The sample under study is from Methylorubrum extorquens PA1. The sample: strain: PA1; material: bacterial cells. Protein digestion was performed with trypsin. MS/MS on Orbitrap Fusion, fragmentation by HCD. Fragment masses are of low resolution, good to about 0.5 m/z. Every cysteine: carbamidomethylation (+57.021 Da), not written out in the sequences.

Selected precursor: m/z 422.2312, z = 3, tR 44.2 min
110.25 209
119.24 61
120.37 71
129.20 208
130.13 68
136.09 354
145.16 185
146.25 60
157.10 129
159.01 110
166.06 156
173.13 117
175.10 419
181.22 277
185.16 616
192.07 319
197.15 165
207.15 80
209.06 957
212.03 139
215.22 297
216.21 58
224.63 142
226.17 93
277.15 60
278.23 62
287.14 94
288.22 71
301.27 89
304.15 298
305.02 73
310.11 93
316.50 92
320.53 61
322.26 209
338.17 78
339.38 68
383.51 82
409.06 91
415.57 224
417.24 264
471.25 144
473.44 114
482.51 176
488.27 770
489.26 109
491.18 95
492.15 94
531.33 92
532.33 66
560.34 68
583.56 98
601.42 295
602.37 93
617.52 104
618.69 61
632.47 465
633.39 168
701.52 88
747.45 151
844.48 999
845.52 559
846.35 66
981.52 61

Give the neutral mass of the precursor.
1263.672 Da, from (m/z − 1.00728) × 3.

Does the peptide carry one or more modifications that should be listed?
Modifications to report: none.

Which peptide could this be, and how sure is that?
VIAHPDTGWLR
ID confidence: 99%

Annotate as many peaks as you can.
imm. H at 110.25; imm. W at 159.01; y1+ at 175.10; a2+ at 185.16; y8++ at 491.18; y4+ at 531.33; y10++ at 583.56; y5+ at 632.47; y6+ at 747.45; y7+ at 844.48; y7+ 13C at 845.52; y8+ at 981.52

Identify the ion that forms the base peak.
The annotation at m/z 844.48 is y7+, which stands for the last 7 residues (PDTGWLR), charge 1+.